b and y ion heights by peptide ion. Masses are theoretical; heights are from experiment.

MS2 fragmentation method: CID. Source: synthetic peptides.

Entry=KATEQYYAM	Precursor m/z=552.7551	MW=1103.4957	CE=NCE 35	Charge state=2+
          MZ        Abund        label
--------------------------------------
     200.139            1           b2
     221.095           22           y2
     301.187            2           b3
     384.159            9           y3
     430.230            7           b4
     442.711            9         b7++
     478.230           39         b8++
     558.288            7           b5
     675.281            6           y5
     721.352           21           b6
     804.323            2           y6
     884.415           65           b7
     905.371            1           y7
     955.452          100           b8
$$$$

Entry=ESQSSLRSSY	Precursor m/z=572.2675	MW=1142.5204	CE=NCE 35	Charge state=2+
          MZ        Abund        label
--------------------------------------
     182.081           40           y1
     217.082            2           b2
     269.113           23           y2
     313.169            2         y5++
     345.140            5           b3
     356.145           28           y3
     356.685            5         y6++
     394.698            1         b7++
     432.173            8           b4
     438.215            2         b8++
     464.230           63         y8++
     481.731           49         b9++
     507.746            8         y9++
     512.246          100           y4
     519.205            8           b5
     625.330           73           y5
     632.289            5           b6
     712.362           62           y6
     788.390           26           b7
     799.394           71           y7
     875.422           13           b8
     927.453           16           y8
     962.454           27           b9
$$$$

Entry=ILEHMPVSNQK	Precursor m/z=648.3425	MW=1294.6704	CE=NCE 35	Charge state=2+
          MZ        Abund        label
--------------------------------------
     227.175            4           b2
     275.171            2           y2
     356.218            1           b3
     389.214            4           y3
     470.737           23         y8++
     476.246           13           y4
     493.277           15           b4
     511.260            6         b9++
     535.258           28         y9++
     575.315            3           y5
     591.800           17        y10++
     624.317           59           b5
     672.367          100           y6
     721.370            1           b6
     803.408           40           y7
     820.439           12           b7
     907.471            5           b8
     940.467           18           y8
    1021.514            4           b9
    1069.510           11           y9
    1149.572            5          b10
$$$$

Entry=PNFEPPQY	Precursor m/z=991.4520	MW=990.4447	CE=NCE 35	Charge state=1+
          MZ        Abund        label
--------------------------------------
     407.193            8           y3
     488.214            1           b4
     504.245          100           y4
     585.267            5           b5
     633.288            1           y5
     810.378           15           b7
$$$$

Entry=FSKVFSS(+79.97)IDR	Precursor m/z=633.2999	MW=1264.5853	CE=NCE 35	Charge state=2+
          MZ        Abund        label
--------------------------------------
     235.108            6           b2
     290.146           13           y2
     329.134            2         y5++
     363.203           32           b3
     403.230           14           y3
     432.189            2         b7++
     452.202            2         y7++
     462.271          100           b4
     516.250           67         y8++
     546.244           10         b9++
     559.766           35         y9++
     570.228           25           y4
     609.340           48           b5
     657.260           18           y5
     696.372           13           b6
     804.329           78           y6
     903.397           60           y7
     976.454            3           b8
    1031.492            2           y8
    1091.481           14           b9
$$$$

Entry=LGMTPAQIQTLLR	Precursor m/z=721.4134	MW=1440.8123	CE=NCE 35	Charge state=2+
          MZ        Abund        label
--------------------------------------
     288.203            3           y2
     302.153            4           b3
     401.287            4           y3
     403.201           11           b4
     471.790            3         y8++
     502.335            7           y4
     520.317           27         y9++
     570.840           26        y10++
     571.291            8           b6
     630.393           13           y5
     636.361            5        y11++
     664.871           13        y12++
     699.349           17           b7
     743.477           13           y6
     812.433            4           b8
     871.536            7           y7
     940.492            3           b9
     942.573            5           y8
    1039.626          100           y9
    1041.540            3          b10
    1140.674            8          y10
    1154.624            3          b11
    1267.708            2          b12
$$$$

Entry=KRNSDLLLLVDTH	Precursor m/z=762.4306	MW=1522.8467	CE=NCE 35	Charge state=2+
          MZ        Abund        label
--------------------------------------
     257.124           28           y2
     285.203            2           b2
     372.151           21           y3
     399.246            1           b3
     414.240            2         b7++
     471.220           25           y4
     527.324            8         b9++
     563.311            3        y10++
     576.859            7        b10++
     584.304           36           y5
     601.305           46           b5
     634.372           21        b11++
     684.896           13        b12++
     697.388           41           y6
     698.383           18        y12++
     714.389           11           b6
     810.472            8           y7
     827.473           27           b7
     923.556           33           y8
     940.557           49           b8
    1038.583            1           y9
    1053.641           51           b9
    1125.615            4          y10
    1152.710           63          b10
    1239.658            5          y11
    1267.737          100          b11
    1368.785           27          b12
$$$$

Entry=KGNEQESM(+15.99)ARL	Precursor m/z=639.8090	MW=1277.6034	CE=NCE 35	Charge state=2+
          MZ        Abund        label
--------------------------------------
     429.209           14           b4
     574.262          100        b10++
     575.761           29        y10++
     593.308           57           y5
     686.310           29           b6
     722.350           43           y6
     850.409           57           y7
    1150.516           71          y10
$$$$

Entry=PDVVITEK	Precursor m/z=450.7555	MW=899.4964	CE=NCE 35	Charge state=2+
          MZ        Abund        label
--------------------------------------
     147.113            5           y1
     213.087           59           b2
     276.155            4           y2
     312.155           38           b3
     344.716            1         y6++
     377.203           23           y3
     411.224           20           b4
     490.287           41           y4
     524.308            9           b5
     589.356           70           y5
     625.356            2           b6
     688.424          100           y6
     754.398            5           b7
     803.451           52           y7
$$$$